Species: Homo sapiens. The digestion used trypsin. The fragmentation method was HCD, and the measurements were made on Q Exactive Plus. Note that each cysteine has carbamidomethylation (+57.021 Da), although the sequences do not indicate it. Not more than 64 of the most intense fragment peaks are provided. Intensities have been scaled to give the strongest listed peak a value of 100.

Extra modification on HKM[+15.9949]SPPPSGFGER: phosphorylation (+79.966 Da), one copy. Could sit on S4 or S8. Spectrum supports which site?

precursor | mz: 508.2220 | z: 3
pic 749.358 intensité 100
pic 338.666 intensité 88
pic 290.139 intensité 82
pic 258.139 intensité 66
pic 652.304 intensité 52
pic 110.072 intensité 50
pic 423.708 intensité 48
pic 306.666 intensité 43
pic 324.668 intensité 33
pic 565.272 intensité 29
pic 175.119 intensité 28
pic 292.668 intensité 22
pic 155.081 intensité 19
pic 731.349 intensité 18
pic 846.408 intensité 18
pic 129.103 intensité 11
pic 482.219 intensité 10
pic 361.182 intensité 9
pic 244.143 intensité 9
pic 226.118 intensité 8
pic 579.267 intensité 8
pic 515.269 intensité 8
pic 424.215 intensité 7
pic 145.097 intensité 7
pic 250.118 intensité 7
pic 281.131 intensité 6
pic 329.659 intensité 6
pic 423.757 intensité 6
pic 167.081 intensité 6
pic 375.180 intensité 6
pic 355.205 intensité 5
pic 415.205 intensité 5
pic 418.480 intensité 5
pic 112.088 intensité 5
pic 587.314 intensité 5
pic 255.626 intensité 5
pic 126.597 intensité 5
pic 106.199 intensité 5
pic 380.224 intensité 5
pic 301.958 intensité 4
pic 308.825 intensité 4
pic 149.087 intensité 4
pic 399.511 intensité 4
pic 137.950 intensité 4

S4 carries the modification: HKM[+15.9949]S[+79.9663]PPPSGFGER. Modification at S4 explains y8^2 at 423.708, y6 at 652.304 and y7 at 749.358; modification at S8 does not.

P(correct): 99%
Fragment assignments: y1 (175.119), y3 (361.182), y5 (565.272), y6 (652.304), y7 (749.358), y7^2 (375.180), y8 (846.408), y8^2 (423.708), y7-H2O (731.349), b4-H3PO4 (482.219), b5-H3PO4 (579.267), b5-H3PO4^2 (290.139), b6-H3PO4^2 (338.666), H immonium (110.072), R-NH3 immonium (112.088)